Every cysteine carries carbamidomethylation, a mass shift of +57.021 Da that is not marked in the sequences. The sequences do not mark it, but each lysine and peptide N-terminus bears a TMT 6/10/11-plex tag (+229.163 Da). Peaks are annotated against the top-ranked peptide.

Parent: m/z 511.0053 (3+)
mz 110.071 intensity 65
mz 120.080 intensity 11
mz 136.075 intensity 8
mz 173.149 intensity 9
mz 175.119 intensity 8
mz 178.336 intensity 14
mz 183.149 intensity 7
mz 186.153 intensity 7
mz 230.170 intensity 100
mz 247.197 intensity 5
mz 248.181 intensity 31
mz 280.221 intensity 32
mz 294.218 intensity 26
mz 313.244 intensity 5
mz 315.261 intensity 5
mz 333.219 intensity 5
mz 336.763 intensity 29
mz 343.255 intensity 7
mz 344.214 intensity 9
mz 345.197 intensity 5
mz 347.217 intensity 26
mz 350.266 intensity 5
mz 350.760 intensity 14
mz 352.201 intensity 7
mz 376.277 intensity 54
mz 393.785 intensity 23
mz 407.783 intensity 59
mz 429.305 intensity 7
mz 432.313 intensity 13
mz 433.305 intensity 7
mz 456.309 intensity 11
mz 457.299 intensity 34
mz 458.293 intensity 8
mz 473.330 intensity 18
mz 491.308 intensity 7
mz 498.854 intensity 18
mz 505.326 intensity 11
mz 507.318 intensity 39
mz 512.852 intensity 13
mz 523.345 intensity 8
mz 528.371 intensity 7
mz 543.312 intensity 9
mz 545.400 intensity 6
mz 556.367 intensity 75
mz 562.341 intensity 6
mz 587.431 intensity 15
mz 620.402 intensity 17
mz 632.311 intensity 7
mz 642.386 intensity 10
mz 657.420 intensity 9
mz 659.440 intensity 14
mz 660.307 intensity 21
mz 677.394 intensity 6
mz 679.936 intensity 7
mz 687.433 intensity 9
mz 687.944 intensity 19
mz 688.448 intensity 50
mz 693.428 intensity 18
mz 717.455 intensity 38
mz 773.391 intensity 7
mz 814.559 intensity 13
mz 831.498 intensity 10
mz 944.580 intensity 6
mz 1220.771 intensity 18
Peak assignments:
- y1, 376.28
- y4, 717.46
- y5, 831.50
- y6, 944.58
- b1, 587.43
- b1^2+, 294.22
- b2^2+, 350.76
- b3, 814.56
- b3^2+, 407.78
- p-NH3^3+, 505.33
- whole tag, 230.17
Possible peptides:
  KINNLNK [0.40]
  KLNNLNK [0.40]
Leucine and isoleucine cannot be told apart here.

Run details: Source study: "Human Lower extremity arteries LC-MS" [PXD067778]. Origin (species): Homo sapiens. Recorded for this sample: material: lower extremity artery. The digestion used trypsin. How were the spectra acquired? On TripleTOF 5600, using HCD.